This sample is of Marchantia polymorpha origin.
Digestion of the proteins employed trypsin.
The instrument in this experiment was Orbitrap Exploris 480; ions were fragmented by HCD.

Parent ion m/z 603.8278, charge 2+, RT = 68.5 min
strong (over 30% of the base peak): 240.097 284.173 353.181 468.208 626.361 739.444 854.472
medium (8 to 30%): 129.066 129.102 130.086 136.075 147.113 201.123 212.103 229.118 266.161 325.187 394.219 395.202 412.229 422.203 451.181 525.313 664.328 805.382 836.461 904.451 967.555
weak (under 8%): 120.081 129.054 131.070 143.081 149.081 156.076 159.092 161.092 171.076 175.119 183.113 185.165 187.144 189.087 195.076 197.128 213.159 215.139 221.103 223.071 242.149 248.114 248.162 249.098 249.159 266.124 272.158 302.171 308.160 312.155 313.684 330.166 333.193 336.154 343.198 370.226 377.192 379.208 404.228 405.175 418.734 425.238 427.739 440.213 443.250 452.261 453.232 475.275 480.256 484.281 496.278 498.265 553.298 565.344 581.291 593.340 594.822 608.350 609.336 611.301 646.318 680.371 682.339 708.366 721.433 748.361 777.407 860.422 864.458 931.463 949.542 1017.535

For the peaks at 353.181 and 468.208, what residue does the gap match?
gap=115.027; residue=aspartate (D); residue mass=115.027

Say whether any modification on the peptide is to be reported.
Yes. To be listed: cyclisation to pyroglutamate on the N-terminus.

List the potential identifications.
* (pyro)-QQLDLTIQHK: 0.99

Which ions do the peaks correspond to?
129.102 (y1-H2O); 130.086 (y1-NH3); 147.113 (y1); 187.144 (internal LT-CO); 197.128 (internal LT-H2O); 201.123 (internal LD-CO); 212.103 (a2); 215.139 (internal LT); 223.071 (b2-NH3); 229.118 (internal LD); 240.097 (b2); 242.149 (internal QL); 266.124 (internal QH); 266.161 (y2-H2O); 284.173 (y2); 312.155 (internal DLT-H2O); 313.684 (y5++); 325.187 (a3); 330.166 (internal DLT); 336.154 (b3-NH3); 343.198 (internal TIQ); 353.181 (b3); 370.226 (y6++); 379.208 (internal IQH); 394.219 (y3-H2O); 395.202 (y3-NH3); 412.229 (y3); 418.734 (y7-H2O++); 427.739 (y7++); 440.213 (a4); 443.250 (internal LDLT); 451.181 (b4-NH3); 468.208 (b4); 475.275 (y8-H2O++); 480.256 (internal TIQH); 484.281 (y8++); 525.313 (y4); 553.298 (a5); 581.291 (b5); 594.822 (precursor-H2O++); 608.350 (y5-H2O); 609.336 (y5-NH3); 626.361 (y5); 664.328 (b6-H2O); 682.339 (b6); 721.433 (y6-H2O); 739.444 (y6); 777.407 (b7-H2O); 836.461 (y7-H2O); 854.472 (y7); 949.542 (y8-H2O); 967.555 (y8)

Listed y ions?
y1, y2, y3, y4, y5, y6, y7 and y8.

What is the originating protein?
Uncharacterized protein (Mp_1g20920, A0AAF6ASG5), residues 142 to 151; the same sequence is also encoded elsewhere (other genes: 1).